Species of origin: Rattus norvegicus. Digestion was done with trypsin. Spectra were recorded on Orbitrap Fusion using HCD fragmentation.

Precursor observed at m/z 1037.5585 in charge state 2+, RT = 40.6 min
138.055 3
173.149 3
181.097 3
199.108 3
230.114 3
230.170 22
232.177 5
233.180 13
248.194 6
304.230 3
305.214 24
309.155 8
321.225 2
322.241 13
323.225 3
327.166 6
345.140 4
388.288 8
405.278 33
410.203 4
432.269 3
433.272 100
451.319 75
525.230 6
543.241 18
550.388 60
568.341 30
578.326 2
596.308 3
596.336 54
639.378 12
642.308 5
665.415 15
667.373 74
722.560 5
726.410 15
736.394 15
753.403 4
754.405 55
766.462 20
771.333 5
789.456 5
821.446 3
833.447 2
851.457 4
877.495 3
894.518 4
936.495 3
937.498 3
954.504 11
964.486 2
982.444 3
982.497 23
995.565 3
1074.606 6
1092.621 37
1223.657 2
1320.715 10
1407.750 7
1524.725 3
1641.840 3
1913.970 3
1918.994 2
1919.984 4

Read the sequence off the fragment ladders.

Neutral mass 2073.102 Da (precursor m/z 1037.5585, 2+).

Stepping through the y ions from the C-terminus, beginning from water plus a proton (19.018):
y1 451.319: +432.301 = K(+304.21)
y2 550.388: +99.069 = V
y3 665.415: +115.027 = D
y4 766.462: +101.047 = T
y5 894.518: +128.056 = Q
y6 995.565: +101.047 = T
y7 1092.621: +97.056 = P
y8 1223.657: +131.036 = M
y9 1320.715: +97.058 = P
y10 1407.750: +87.035 = S
y12 1641.840: +234.090 = maybe A + Y, or F + S; order not shown
Mass difference, last y ion to MH+: 432.27 = Q with the terminal +304.21

The b ladder begins at 1.007 (a proton) and is read from the N-terminus:
b1 433.272: +432.265 = Q with the terminal +304.21
b2 596.336: +163.064 = Y
b3 667.373: +71.037 = A
b4 754.405: +87.032 = S
b5 851.457: +97.052 = P
b6 982.497: +131.040 = M
b(n) 1524.725: +542.228 = an open gap
From: last b ion; to: whole peptide (MH+ - H2O); difference: 531.37 = maybe K(+304.21) + V; order not shown

[+304.2071]-QYASPMPTQTDVK[+304.2071] matches; calculated mass 2073.106 Da.

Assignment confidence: high, 99%
Matched peaks: [(181.10, "int PT-H2O"), (199.11, "int PT"), (230.11, "int TQ"), (305.21, "intact tag"), (309.16, "int PTQ-H2O"), (327.17, "int PTQ"), (345.14, "int QTD"), (405.28, "a1"), (433.27, "b1"), (451.32, "y1"), (543.24, "int PTQTD"), (550.39, "y2"), (568.34, "a2"), (578.33, "b2-H2O"), (596.34, "b2"), (639.38, "a3"), (642.31, "int PTQTDV"), (665.42, "y3"), (667.37, "b3"), (726.41, "a4"), (736.39, "b4-H2O"), (754.41, "b4"), (766.46, "y4"), (833.45, "b5-H2O"), (851.46, "b5"), (877.50, "y5-NH3"), (894.52, "y5"), (954.50, "a6"), (964.49, "b6-H2O"), (982.50, "b6"), (995.57, "y6"), (1074.61, "y7-H2O"), (1092.62, "y7"), (1223.66, "y8"), (1320.72, "y9"), (1407.75, "y10"), (1524.73, "b11"), (1641.84, "y12")]